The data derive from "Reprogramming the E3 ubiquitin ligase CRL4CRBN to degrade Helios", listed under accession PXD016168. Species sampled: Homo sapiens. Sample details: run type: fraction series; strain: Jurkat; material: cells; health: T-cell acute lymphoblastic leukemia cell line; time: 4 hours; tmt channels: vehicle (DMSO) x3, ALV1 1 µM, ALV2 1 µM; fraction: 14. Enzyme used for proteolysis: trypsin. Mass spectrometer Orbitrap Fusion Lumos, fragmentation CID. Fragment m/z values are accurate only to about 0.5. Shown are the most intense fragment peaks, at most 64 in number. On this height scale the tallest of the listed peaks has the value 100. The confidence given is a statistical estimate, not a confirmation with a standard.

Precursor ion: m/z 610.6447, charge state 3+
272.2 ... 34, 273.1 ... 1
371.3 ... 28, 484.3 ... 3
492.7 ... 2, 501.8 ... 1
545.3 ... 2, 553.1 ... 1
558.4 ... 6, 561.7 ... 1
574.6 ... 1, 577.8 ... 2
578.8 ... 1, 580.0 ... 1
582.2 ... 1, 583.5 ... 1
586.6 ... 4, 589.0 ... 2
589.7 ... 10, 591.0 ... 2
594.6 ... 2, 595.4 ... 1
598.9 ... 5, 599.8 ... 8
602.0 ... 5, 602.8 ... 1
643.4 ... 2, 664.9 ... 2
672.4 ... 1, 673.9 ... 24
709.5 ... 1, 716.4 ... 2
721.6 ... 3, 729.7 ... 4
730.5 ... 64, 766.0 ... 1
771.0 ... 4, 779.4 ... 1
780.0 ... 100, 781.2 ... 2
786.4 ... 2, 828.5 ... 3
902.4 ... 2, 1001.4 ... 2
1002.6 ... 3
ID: (tmt)-NDVGGGGSESQELVPR [90%]
Mods: a TMT 6/10/11-plex tag on the N-terminus
Theoretical neutral mass: 1828.9118 Da
Mass error: +0.3 ppm
Cleavages seen: 5 of 15
Residues whose order the peaks leave open: N1-V3, G4-E9, S10-E12, P15-R16
What each peak is: y2 +PR at 272.2 | y3 +V at 371.3 | y4 +L at 484.3 | b3 +(tmt)-NDV at 558.4 | b9 at 1002.6 | b12++ +SQE at 673.9 | b13++ +L at 730.5 | b14++ +V at 780.0 | b9-H2O++ at 492.7 | b12-H2O++ at 664.9 | b13-H2O++ at 721.6 | b14-H2O++ at 771.0